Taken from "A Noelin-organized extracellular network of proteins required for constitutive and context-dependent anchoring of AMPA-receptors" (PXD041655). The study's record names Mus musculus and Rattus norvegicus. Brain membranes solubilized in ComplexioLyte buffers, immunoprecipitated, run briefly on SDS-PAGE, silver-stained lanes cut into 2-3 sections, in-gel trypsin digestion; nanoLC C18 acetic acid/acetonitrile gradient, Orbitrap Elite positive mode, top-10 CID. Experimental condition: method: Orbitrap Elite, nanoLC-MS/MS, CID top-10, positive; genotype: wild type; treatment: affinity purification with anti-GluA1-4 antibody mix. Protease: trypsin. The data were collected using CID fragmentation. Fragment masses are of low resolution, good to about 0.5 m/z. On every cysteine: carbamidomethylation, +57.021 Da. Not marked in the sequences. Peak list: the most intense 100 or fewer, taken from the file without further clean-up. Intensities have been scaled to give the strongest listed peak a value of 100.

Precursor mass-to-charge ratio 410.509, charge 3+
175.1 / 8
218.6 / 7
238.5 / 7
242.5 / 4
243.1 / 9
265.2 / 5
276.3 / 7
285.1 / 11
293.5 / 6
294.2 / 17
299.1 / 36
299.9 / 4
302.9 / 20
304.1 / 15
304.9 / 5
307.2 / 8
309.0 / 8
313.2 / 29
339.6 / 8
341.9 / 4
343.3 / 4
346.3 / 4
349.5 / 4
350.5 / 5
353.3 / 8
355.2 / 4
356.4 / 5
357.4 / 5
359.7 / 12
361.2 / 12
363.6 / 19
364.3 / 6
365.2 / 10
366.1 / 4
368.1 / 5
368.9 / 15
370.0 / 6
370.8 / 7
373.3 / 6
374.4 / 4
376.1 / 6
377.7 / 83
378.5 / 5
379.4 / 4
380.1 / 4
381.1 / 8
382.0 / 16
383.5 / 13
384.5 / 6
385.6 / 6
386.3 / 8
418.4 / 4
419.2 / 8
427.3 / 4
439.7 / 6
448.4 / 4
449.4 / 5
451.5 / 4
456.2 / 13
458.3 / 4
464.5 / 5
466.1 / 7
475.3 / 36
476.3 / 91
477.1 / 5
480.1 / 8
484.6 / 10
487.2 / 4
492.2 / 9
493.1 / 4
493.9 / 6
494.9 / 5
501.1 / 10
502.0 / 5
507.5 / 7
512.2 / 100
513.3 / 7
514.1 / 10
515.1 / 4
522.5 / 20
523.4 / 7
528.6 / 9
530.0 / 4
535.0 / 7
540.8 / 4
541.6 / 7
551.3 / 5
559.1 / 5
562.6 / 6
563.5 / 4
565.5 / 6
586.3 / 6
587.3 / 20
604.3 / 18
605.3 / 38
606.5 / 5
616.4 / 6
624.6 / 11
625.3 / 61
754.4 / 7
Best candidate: NHEMLEGN(+0.98)ER
Match probability: 95%
Molecular formula: C48H76N16O20S
Theoretical neutral mass: 1228.5143 Da
Share of listed intensity explained: 42%
Bonds covered: 6 of 9
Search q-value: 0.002
Precursor neutral mass: 1228.505 Da
Residues the ladder does not order: N1-E3, N8-E9
Ions assigned:
175.1	y1
313.2	b5 2+
353.3	a3
359.7	y6 2+
377.7	b6 2+
381.1	b3
419.2	y3
476.3	y4
477.1	y4 isotope
512.2	b4
513.3	b4 isotope
587.3	y5-H2O
605.3	y5
625.3	b5
754.4	b6